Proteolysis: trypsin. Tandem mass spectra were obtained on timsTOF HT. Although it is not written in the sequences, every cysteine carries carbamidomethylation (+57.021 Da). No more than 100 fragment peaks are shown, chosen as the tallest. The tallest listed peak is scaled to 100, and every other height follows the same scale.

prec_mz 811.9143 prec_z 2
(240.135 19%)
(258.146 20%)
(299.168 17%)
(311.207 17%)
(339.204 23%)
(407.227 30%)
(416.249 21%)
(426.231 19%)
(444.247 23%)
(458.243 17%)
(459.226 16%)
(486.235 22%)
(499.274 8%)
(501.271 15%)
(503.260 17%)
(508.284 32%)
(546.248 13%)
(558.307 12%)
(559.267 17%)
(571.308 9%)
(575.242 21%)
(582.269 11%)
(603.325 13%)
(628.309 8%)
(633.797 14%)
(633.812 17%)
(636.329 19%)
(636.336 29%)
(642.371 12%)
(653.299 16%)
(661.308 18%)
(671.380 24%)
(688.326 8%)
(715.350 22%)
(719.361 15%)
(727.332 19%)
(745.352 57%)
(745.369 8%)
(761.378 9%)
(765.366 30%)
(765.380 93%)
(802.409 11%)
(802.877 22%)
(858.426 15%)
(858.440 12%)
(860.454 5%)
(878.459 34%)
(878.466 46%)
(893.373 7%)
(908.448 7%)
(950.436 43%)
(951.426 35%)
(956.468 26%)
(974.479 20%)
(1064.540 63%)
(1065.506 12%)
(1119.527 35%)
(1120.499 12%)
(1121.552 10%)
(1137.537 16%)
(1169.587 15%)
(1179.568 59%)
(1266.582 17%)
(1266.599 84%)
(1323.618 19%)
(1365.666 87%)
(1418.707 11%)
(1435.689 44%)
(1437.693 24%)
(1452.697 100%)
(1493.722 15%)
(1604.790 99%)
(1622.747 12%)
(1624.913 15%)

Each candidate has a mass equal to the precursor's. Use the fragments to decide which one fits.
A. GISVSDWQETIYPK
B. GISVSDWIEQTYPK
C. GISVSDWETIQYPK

Select B (GISVSDWIEQTYPK). Matches (b and y ions) = 12 for A, 16 for B and 12 for C.

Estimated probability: 99%
Annotation: 407.227 [y(3)], 508.284 [y(4)], 636.336 [y(5)], 765.380 [y(6)], 878.459 [y(7)], 1064.540 [y(8)], 1179.568 [y(9)], 1266.599 [y(10)], 633.797 [y(10)^2], 1365.666 [y(11)], 1452.697 [y(12)], 258.146 [b(3)], 444.247 [b(5)], 559.267 [b(6)], 745.352 [b(7)], 858.440 [b(8)], 860.454 [y(7)-H2O], 1435.689 [y(12)-NH3], 240.135 [b(3)-H2O], 339.204 [b(4)-H2O], 426.231 [b(5)-H2O], 727.332 [b(7)-H2O], 416.249 [a(5)]